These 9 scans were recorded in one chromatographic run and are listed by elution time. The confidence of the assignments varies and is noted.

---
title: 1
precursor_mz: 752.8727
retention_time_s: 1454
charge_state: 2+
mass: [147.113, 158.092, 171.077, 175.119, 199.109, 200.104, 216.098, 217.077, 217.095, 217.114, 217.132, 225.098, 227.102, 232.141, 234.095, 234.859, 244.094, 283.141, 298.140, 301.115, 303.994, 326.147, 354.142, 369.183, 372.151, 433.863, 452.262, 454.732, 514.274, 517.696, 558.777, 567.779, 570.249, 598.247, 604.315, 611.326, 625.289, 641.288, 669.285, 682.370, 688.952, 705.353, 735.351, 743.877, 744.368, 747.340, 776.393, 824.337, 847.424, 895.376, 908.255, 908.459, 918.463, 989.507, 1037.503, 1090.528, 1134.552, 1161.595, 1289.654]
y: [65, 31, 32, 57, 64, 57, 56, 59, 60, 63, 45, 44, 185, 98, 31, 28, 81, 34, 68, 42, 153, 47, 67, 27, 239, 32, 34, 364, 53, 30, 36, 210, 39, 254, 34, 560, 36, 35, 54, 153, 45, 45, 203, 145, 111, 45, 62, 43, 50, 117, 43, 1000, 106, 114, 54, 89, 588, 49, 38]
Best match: QSGAATAAAATETAQR (near certain)
Theoretical neutral mass: 1503.7277 Da | From protein: Ferrochelatase, mitochondrial (FECH, P22600) | Residues: 30-45 | Taxon: Bos taurus | Stretches of unproven order: Q1-S2, G3-A4, E12-Q15
Fragment matches: 158.09 -> y1-17, 175.12 -> y1, 216.10 -> b2, 326.15 -> b4-18, 570.25 -> b7-17, 604.32 -> y5, 641.29 -> b8-17, 705.35 -> y6, 743.88 -> p-18^2, 744.37 -> p-17^2, 776.39 -> y7, 847.42 -> y8, 918.46 -> y9, 989.51 -> y10, 1090.53 -> y11, 1161.60 -> y12, 1289.65 -> y14

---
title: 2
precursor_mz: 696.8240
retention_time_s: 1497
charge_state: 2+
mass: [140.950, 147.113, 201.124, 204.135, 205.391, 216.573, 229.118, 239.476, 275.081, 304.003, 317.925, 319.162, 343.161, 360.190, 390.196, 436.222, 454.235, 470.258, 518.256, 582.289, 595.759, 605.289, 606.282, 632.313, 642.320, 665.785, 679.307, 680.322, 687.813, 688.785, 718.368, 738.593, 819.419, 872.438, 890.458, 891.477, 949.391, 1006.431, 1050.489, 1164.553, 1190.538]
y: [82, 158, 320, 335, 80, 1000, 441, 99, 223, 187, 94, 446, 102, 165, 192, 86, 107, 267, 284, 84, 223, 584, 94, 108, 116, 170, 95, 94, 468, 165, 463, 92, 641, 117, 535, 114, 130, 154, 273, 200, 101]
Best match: VENC[Carbamidomethyl]ATLSGAAN[Deamidated]GK (near certain)
Theoretical neutral mass: 1391.6351 Da | From protein: Tetranectin (CLEC3B, Q2KIS7) | Residues: 170-183 | Taxon: Bos taurus | Stretches of unproven order: V1-E2, G9-A10
Fragment matches: 147.11 -> y1, 201.12 -> a2, 204.14 -> y2, 229.12 -> b2, 275.08 -> internal NC[Carbamidomethyl], 319.16 -> y3, 343.16 -> b3, 390.20 -> y4, 518.26 -> y6, 605.29 -> y7, 687.81 -> p-18^2, 718.37 -> y8, 819.42 -> y9, 872.44 -> y10-18, 890.46 -> y10, 1050.49 -> y11

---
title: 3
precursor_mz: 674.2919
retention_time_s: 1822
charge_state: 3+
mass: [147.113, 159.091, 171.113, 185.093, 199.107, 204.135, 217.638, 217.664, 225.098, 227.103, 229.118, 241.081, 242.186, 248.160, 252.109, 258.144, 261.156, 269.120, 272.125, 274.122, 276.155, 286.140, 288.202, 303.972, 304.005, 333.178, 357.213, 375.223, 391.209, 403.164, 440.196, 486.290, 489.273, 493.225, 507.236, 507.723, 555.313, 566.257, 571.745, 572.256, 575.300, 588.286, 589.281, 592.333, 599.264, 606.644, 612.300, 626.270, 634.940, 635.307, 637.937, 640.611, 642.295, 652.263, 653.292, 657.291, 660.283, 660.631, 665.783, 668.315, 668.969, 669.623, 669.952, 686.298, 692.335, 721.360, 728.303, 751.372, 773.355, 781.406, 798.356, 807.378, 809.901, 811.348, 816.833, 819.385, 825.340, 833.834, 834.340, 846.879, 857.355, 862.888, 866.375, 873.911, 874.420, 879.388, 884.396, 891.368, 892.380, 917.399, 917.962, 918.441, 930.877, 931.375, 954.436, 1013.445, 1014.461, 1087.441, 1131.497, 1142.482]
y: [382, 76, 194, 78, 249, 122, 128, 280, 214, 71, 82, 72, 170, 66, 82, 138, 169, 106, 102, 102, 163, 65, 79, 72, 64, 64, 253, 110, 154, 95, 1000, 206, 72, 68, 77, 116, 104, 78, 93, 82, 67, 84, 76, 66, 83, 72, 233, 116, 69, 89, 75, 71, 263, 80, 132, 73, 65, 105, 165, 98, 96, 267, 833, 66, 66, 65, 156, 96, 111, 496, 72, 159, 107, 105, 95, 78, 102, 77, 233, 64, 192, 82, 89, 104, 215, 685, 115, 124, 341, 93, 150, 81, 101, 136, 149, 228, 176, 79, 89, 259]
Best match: TPSPKEEDEEPES[Phospho]PLEK (near certain)
Theoretical neutral mass: 2019.8562 Da | From protein: Nuclear ubiquitous casein and cyclin-dependent kinase substrate 1 (NUCKS1, Q29S11) | Residues: 202-218 | Taxon: Bos taurus | Stretches of unproven order: P4-D8, P11-E12
Fragment matches: 147.11 -> y1, 171.11 -> a2, 199.11 -> b2, 258.14 -> a3, 276.16 -> y2, 286.14 -> b3, 391.21 -> y7-98^2, 440.20 -> y7^2, 486.29 -> y4, 555.31 -> y5-98, 571.75 -> b10^2, 599.26 -> internal PKEED, 640.61 -> y16^3, 642.30 -> y11-98^2, 653.29 -> y5, 751.37 -> b7-18, 781.41 -> y7-98, 816.83 -> b14^2, 819.39 -> y14-98^2, 862.89 -> y15-98^2, 866.38 -> b8-18, 879.39 -> y7, 884.40 -> b8, 1013.45 -> b9, 1142.48 -> b10

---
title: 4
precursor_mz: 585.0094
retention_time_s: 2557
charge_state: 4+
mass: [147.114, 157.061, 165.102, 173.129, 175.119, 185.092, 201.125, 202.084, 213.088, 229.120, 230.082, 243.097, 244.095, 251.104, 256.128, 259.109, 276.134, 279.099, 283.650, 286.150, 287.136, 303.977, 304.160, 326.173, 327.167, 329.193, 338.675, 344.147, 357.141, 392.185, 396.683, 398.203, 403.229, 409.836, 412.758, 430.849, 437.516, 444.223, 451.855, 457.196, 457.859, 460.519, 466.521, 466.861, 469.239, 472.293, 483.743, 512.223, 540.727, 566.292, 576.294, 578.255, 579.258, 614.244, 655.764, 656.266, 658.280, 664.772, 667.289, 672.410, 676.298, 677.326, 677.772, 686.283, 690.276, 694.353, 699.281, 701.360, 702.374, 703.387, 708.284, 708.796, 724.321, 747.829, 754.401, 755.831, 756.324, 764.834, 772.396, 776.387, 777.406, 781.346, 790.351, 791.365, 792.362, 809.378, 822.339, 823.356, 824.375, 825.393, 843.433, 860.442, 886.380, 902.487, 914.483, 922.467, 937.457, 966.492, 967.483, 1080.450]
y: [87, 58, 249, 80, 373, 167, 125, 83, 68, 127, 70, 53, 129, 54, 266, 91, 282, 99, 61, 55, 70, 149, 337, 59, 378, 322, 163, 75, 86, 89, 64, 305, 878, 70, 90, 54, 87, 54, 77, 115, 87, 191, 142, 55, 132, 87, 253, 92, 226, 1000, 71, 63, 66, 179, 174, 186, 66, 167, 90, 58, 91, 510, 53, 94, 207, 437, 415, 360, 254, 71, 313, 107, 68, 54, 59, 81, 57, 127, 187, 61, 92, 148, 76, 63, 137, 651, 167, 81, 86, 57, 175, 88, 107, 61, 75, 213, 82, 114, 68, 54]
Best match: FQSSHH[Carbamidomethyl]PSDM[Oxidation]TSLDQYVER (long shot) or FQSSH[Carbamidomethyl]HPSDM[Oxidation]TSLDQYVER (long shot)
These differ only in where the modification sits.
Fragment matches under the best match: 173.13 -> internal SL-28, 175.12 -> y1, 185.09 -> internal PS, 201.13 -> internal SL, 229.12 -> internal LD, 244.10 -> internal DQ, 259.11 -> b2-17, 276.13 -> b2, 283.65 -> y4^2, 286.15 -> y2-18, 287.14 -> y2-17, 304.16 -> y2, 338.68 -> y5-18^2, 396.68 -> y6-17^2, 403.23 -> y3, 409.84 -> b10^3, 540.73 -> b9^2, 566.29 -> y4, 614.24 -> b10^2, 655.76 -> b11-18^2, 656.27 -> b11-17^2, 664.77 -> b11^2, 677.33 -> y5-17, 694.35 -> y5, 699.28 -> b12-18^2, 708.28 -> b12^2, 755.83 -> b13-18^2, 756.32 -> b13-17^2, 764.83 -> b13^2, 781.35 -> b6, 791.37 -> y6-18, 792.36 -> y6-17, 809.38 -> y6, 822.34 -> b14^2, 886.38 -> b15^2, 922.47 -> y7, 1080.45 -> b9

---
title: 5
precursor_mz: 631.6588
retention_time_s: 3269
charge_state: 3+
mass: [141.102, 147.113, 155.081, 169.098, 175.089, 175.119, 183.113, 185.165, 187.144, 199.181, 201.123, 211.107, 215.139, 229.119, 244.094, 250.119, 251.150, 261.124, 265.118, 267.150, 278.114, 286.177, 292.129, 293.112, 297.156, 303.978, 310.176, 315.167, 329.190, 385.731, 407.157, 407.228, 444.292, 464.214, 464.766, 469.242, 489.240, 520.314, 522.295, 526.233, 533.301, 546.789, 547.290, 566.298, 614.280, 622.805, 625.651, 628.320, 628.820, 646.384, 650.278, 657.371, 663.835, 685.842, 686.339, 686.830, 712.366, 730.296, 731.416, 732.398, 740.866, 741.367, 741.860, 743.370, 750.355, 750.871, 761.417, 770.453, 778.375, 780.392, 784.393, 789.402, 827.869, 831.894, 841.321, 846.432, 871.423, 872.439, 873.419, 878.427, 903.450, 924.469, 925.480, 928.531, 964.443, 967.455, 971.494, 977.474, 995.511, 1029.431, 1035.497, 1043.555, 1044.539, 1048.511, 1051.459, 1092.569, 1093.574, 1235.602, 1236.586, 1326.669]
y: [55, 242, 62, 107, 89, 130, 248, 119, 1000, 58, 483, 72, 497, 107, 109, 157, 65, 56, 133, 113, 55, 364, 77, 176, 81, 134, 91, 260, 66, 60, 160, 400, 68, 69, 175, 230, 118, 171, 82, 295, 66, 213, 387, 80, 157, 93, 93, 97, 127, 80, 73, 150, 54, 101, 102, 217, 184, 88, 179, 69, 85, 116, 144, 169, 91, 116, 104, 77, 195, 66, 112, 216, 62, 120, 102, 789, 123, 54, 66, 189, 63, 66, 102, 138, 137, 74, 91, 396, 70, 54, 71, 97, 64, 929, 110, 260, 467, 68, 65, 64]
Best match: KGEPGPPDAN[Deamidated]GTLHLPYK with an M+1 precursor (very likely)
Theoretical neutral mass: 1890.9476 Da | From protein: Ribosome binding protein 1 (RRBP1, F1MDC1) | Residues: 786-803 | Taxon: Bos taurus | Stretches of unproven order: K1-E3, P7-D8, G11-T12
Fragment matches: 147.11 -> y1, 169.10 -> b2-17, 244.09 -> internal AN[Deamidated]G, 297.16 -> b3-18, 310.18 -> y2, 315.17 -> b3, 329.19 -> y5^2, 385.73 -> y6^2, 407.23 -> y3, 464.21 -> internal PGPPD, 464.77 -> y8^2, 469.24 -> b5, 520.31 -> y4, 566.30 -> b6, 625.65 -> p-17^3, 657.37 -> y5, 663.84 -> y12^2, 686.83 -> b14^2, 712.37 -> y13^2, 740.87 -> y14^2, 741.37 -> y14^2+i, 743.37 -> b15^2, 770.45 -> y6, 778.38 -> b8, 780.39 -> y15-18^2, 789.40 -> y15^2, 873.42 -> b17^2, 928.53 -> y8, 964.44 -> b10, 1043.56 -> y9, 1235.60 -> b13, 1326.67 -> y12

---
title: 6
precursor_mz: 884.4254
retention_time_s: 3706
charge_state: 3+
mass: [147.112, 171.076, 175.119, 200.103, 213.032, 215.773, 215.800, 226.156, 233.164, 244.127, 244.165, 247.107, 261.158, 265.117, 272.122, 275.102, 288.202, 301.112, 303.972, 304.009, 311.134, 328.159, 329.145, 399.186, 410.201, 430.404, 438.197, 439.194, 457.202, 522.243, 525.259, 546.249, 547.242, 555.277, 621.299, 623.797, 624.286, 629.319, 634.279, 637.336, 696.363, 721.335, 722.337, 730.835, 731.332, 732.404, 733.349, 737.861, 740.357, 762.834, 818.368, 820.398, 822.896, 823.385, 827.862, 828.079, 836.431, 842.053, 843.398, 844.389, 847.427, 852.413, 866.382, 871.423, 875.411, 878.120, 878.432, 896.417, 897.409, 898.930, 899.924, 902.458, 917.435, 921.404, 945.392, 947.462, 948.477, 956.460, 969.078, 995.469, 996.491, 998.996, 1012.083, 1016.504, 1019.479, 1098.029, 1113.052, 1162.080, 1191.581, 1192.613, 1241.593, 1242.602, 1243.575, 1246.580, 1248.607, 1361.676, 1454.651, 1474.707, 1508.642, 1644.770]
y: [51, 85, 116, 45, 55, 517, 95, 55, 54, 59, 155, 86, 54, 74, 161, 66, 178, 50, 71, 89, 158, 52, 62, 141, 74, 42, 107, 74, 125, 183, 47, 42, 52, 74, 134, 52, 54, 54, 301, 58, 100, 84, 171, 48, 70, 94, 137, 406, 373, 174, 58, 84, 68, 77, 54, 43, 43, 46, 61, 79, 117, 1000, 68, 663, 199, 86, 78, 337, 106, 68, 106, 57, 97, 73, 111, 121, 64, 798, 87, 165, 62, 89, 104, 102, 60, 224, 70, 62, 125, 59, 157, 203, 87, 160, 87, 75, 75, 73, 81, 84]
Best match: DGVGQP[Oxidation]GLP[Oxidation]GPP[Oxidation]GP[Oxidation]P[Oxidation]GPVVYVSEQDR (likely)
Fragment matches: 171.08 -> internal P[Oxidation]G, 175.12 -> y1, 244.13 -> a3, 265.12 -> y4-18^2, 272.12 -> b3, 311.13 -> b4-18, 329.15 -> b4, 438.20 -> internal P[Oxidation]GPP[Oxidation]G, 439.19 -> b5-18, 457.20 -> b5, 547.24 -> y4, 634.28 -> y5, 722.34 -> b8-18, 733.35 -> y6, 737.86 -> y13^2, 740.36 -> b8, 822.90 -> y15^2, 871.42 -> y16^2, 878.43 -> p-18^3, 896.42 -> y7, 899.92 -> y17^2, 947.46 -> y18-18^2, 956.46 -> y18^2, 995.47 -> y8, 1098.03 -> y21^2, 1162.08 -> y22^2, 1191.58 -> y10, 1248.61 -> y11, 1361.68 -> y12, 1474.71 -> y13, 1644.77 -> y15

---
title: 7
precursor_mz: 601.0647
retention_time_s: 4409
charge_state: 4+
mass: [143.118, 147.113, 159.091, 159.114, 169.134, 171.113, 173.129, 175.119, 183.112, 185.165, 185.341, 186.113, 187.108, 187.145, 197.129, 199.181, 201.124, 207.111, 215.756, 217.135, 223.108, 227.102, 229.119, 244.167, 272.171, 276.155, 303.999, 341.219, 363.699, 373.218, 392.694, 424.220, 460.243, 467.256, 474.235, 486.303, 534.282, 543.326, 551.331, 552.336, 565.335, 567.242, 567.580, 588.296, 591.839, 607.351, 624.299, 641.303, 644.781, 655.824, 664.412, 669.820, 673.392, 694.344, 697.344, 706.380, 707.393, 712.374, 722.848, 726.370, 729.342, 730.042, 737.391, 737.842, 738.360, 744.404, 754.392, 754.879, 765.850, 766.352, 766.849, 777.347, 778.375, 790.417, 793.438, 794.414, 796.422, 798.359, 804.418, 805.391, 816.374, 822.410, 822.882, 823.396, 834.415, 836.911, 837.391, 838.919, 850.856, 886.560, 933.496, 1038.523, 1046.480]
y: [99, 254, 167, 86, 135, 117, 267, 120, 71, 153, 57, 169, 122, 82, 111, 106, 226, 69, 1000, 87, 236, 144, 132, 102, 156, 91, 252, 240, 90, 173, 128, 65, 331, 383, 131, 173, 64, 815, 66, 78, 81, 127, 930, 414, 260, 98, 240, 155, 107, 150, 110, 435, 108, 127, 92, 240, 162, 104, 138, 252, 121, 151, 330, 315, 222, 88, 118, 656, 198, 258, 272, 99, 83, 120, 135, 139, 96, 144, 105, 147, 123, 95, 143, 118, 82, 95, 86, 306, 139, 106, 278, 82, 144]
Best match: LNERPAEHLDYLGVSYGLTPR with an M+1 precursor (near certain)
Theoretical neutral mass: 2399.2234 Da | From protein: RNA cytidine acetyltransferase (NAT10, A5D7R3) | Residues: 698-718 | Taxon: Bos taurus | Stretches of unproven order: L1-H8, L9-D10
Fragment matches: 175.12 -> y1, 272.17 -> y2, 373.22 -> y3, 474.24 -> b8^2, 486.30 -> y4, 543.33 -> y5, 588.30 -> b10^2, 669.82 -> b11^2, 706.38 -> y6, 726.37 -> b12^2, 754.88 -> b13^2, 804.42 -> b14^2, 838.92 -> b15-18^2

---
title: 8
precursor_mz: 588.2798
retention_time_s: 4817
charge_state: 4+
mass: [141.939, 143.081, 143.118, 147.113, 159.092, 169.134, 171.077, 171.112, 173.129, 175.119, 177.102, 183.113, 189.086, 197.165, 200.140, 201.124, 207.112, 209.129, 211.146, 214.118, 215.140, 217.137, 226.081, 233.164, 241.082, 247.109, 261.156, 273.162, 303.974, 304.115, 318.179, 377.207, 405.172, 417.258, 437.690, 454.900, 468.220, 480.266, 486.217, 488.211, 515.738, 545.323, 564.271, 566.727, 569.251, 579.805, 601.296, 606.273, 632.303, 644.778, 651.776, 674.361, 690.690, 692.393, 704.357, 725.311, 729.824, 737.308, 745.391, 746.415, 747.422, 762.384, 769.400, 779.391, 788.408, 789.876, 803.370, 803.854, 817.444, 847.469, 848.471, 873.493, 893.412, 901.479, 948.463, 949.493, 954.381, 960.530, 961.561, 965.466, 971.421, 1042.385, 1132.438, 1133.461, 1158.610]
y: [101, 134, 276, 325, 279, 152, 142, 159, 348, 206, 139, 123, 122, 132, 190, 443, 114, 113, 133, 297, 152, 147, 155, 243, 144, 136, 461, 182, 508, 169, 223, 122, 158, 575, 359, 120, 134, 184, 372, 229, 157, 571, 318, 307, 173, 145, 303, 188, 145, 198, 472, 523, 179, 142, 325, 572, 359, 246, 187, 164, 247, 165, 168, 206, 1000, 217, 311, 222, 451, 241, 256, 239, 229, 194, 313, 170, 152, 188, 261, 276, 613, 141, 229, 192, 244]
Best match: no confident match

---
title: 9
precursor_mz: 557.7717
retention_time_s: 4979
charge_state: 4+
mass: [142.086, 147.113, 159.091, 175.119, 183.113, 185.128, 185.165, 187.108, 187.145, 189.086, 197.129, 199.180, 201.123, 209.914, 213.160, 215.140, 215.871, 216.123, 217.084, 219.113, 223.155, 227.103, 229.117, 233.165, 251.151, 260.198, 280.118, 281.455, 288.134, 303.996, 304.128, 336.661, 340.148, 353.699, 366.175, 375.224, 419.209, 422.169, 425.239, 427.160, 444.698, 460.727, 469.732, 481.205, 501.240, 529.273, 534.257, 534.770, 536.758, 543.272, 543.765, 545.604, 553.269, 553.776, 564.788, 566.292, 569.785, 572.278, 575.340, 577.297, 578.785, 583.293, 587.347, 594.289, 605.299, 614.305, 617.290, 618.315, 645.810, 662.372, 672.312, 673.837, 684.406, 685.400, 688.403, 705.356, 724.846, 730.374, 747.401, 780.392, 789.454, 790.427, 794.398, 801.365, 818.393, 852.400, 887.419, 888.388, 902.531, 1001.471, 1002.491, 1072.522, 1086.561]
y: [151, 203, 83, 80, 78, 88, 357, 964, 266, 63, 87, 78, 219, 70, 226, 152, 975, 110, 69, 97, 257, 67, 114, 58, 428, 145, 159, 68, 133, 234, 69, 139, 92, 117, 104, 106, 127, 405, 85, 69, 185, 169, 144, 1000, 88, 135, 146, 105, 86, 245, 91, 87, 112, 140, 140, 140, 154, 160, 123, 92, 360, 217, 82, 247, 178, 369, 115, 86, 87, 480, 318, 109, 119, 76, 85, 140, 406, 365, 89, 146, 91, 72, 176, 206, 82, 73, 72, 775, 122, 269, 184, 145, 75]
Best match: HLDDLK[Carboxymethyl]GTFAALSELHC[Carbamidomethyl]DK (likely)
Fragment matches: 147.11 -> y1, 183.11 -> internal LS-18, 185.13 -> internal AL, 189.09 -> internal SE-28, 201.12 -> internal LS, 217.08 -> internal SE, 219.11 -> internal FA, 223.16 -> a2, 229.12 -> internal LD, 251.15 -> b2, 280.12 -> y4^2, 336.66 -> y5^2, 366.18 -> b3, 419.21 -> b7^2, 422.17 -> y3, 444.70 -> y7^2, 460.73 -> b8-18^2, 469.73 -> b8^2, 481.21 -> b4, 501.24 -> y8^2, 534.26 -> b9-18^2, 536.76 -> y9^2, 543.27 -> b9^2, 545.60 -> y14^3, 553.27 -> p-18^4, 566.29 -> a5, 569.79 -> b10-18^2, 572.28 -> y10^2, 578.79 -> b10^2, 583.29 -> y15^3, 594.29 -> b5, 605.30 -> b11-18^2, 614.31 -> b11^2, 645.81 -> y11^2, 672.31 -> y5, 705.36 -> b13-18^2, 724.85 -> y13^2, 780.39 -> b6, 801.37 -> y6, 888.39 -> y7, 1001.47 -> y8

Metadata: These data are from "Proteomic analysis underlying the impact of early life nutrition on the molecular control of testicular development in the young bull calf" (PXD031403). The biological material was derived from Bos taurus. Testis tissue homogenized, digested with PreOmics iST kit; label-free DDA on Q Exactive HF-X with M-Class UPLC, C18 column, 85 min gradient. Enzyme: trypsin. Fragmentation | HCD.